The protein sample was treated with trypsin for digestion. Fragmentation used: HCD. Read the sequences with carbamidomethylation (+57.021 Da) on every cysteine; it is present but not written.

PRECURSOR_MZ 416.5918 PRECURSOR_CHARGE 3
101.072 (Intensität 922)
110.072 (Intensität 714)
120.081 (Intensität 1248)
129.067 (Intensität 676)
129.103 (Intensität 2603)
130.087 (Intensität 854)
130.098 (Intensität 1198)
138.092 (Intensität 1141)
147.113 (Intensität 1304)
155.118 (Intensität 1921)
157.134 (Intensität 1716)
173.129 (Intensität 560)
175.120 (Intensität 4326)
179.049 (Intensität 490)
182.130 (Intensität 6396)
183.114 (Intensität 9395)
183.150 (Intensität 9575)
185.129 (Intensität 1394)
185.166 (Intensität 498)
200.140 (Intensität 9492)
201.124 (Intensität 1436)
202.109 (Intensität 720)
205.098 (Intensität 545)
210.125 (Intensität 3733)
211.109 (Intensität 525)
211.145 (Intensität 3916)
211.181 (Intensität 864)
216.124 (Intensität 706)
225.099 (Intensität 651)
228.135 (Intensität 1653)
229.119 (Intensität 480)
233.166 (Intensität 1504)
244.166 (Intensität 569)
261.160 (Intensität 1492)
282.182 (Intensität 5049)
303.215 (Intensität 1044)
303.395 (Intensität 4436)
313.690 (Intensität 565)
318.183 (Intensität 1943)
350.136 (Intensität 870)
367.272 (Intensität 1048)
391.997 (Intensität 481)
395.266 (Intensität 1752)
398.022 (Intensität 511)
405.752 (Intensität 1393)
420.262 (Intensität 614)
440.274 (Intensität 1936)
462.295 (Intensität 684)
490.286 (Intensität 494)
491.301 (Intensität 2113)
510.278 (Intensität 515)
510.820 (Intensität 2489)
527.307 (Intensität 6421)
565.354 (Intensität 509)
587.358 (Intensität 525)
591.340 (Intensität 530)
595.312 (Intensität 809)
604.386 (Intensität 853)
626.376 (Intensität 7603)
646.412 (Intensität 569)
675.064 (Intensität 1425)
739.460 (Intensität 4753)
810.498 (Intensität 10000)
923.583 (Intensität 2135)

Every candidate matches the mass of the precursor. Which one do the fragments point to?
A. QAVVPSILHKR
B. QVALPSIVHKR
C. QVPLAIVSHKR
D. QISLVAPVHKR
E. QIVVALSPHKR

Which one? C, QVPLAIVSHKR.

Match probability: 0.99
What each peak is: {"y1+": 175.120, "y2+": 303.215, "y3+": 440.274, "y4+": 527.307, "y5+": 626.376, "y5++": 313.690, "y6+": 739.460, "y7+": 810.498, "y7++": 405.752, "y8+": 923.583, "y8++": 462.295, "y9++": 510.820, "b2+": 228.135, "y4-NH3+": 510.278, "b2-H2O+": 210.125, "b2-NH3+": 211.109, "b4-H2O+": 420.262, "b5-H2O+": 491.301, "b6-H2O+": 604.386, "a1+": 101.072, "a2+": 200.140, "int(LA-CO)": 157.134, "int(PL-CO)": 183.150, "int(LA)": 185.129, "int(PL)": 211.145, "int(SH)": 225.099, "int(PLA)": 282.182, "int(PLAI)": 395.266, "immonium H": 110.072}